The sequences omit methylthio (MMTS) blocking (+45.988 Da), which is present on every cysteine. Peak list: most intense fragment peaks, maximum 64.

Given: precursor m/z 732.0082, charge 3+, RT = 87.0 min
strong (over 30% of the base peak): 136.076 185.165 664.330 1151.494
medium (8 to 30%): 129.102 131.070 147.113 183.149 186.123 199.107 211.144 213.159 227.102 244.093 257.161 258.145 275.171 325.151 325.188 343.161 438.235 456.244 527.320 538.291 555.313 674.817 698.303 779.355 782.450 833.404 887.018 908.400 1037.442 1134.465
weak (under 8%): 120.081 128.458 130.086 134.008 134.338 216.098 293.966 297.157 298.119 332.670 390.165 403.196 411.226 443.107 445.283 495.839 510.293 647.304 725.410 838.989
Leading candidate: LVENVYDPLNEEDPEYQK, probability 99%
Formula: C97H144N22O36
Calculated mass: 2193.0114 Da
Mass error: -3.9 ppm
Peak annotations: 664.330 is y5+; 185.165 is a2+; 136.076 is imm Y; 1151.494 is y9+; 833.404 is b7+; 244.093 is internal EN; 213.159 is b2+; 438.235 is y3+; 779.355 is y6+; 183.149 is internal PL-CO; 555.313 is b5+; 456.244 is b4+; 129.102 is y1-H2O+; 1134.465 is y9-NH3+; 227.102 is internal PE; 527.320 is a5+; 258.145 is y2-NH3+; 908.400 is y7+; 325.151 is internal VEN-H2O; 1037.442 is y8+; 325.188 is internal PLN; 147.113 is y1+; 275.171 is y2+; 343.161 is internal VEN; 698.303 is internal PLNEED; 211.144 is internal PL; 199.107 is internal PE-CO; 538.291 is b5-NH3+; 257.161 is y2-H2O+; 647.304 is y5-NH3+; 332.670 is y5++; 216.098 is internal EN-CO; 130.086 is y1-NH3+; 390.165 is internal PEY

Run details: The sample is from Marchantia polymorpha. Proteins were proteolysed with trypsin. Fragmentation by HCD; spectra measured on Orbitrap Exploris 480.